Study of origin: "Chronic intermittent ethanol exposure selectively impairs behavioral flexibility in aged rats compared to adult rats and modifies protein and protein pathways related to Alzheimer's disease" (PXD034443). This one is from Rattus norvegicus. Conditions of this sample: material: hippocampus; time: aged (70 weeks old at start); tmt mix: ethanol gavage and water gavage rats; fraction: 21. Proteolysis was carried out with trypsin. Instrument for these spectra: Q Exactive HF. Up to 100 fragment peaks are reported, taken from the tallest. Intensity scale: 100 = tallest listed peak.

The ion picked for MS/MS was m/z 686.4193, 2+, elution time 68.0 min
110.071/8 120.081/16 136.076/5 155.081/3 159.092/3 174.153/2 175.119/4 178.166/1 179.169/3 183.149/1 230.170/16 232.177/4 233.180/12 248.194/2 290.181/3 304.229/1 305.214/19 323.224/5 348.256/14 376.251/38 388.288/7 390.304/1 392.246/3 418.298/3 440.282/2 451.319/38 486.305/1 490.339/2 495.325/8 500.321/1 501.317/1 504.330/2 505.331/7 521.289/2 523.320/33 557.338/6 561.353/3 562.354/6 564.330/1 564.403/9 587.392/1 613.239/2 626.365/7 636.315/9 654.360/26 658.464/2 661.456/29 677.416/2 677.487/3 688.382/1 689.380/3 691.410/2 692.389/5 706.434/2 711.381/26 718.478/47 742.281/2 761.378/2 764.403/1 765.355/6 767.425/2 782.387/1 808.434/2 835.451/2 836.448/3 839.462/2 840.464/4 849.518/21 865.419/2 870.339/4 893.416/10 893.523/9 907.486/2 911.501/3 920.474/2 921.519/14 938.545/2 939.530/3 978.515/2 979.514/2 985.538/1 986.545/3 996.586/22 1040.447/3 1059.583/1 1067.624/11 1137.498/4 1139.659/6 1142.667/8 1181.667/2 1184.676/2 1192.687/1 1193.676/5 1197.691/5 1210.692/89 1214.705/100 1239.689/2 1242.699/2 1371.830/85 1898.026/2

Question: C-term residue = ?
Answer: K = lysine.

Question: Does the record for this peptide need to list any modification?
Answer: Yes, it has a TMTpro tag on the N-terminus and a TMTpro tag on K7.

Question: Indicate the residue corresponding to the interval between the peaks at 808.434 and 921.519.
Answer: A gap of 113.085 fits leucine or isoleucine (L/I), residue mass 113.084.

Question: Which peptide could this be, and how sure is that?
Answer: [+304.2071]-AFMGPLK[+304.2071] 99%

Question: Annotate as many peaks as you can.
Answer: 451.319 (y1) | 564.403 (y2) | 661.456 (y3) | 718.478 (y4) | 849.518 (y5) | 996.586 (y6) | 376.251 (b1) | 523.320 (b2) | 654.360 (b3) | 711.381 (b4) | 808.434 (b5) | 921.519 (b6) | 348.256 (a1) | 495.325 (a2) | 626.365 (a3) | 893.523 (a6) | 677.416 (precursor-18^2+) | 1371.830 (precursor) | 120.081 (imm(F)) | 305.214 (intact tag)

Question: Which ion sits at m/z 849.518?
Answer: That peak, m/z 849.518, is y5: the last 5 residues (MGPLK), charge 1+.

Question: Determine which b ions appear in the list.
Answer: b1, b2, b3, b4, b5 and b6.

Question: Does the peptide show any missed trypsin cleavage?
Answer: It has none.